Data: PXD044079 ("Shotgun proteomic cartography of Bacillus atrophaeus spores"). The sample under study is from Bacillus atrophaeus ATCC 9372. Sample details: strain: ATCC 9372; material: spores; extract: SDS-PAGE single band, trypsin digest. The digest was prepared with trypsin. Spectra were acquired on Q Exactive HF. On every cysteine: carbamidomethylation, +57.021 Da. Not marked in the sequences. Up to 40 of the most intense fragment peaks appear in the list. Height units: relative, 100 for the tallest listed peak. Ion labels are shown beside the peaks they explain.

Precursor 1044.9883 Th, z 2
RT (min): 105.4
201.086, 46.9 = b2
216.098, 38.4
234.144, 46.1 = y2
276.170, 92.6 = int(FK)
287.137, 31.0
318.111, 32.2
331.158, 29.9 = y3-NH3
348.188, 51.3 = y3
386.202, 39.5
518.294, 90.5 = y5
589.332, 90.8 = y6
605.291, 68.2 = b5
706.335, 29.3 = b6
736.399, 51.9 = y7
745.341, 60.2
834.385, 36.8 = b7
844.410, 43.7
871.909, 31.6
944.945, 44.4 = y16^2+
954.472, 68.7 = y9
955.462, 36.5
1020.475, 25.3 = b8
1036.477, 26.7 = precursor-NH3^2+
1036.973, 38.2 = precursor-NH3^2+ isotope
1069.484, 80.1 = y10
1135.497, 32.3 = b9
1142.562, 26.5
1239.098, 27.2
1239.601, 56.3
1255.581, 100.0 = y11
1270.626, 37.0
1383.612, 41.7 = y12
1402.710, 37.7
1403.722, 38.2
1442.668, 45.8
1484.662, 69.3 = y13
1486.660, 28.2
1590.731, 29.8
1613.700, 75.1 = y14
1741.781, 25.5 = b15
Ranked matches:
- AEFKETQWDSMFAGLNSK [secure, 99%]
Calculated mass: 2087.9622 Da; Matched intensity: 66%; Cleavages seen: 12 of 17; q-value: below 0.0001; Source protein: Cystine ABC transporter (Substrate-binding lipoprotein) (BATR1942_20480, A0ABM5M4V6); Protein's organism: Bacillus atrophaeus; Observed mass: 2087.962 Da; Order not fixed by the main ion series: A1-E2, F3-K4, S10-M11, G14-L15, S17-K18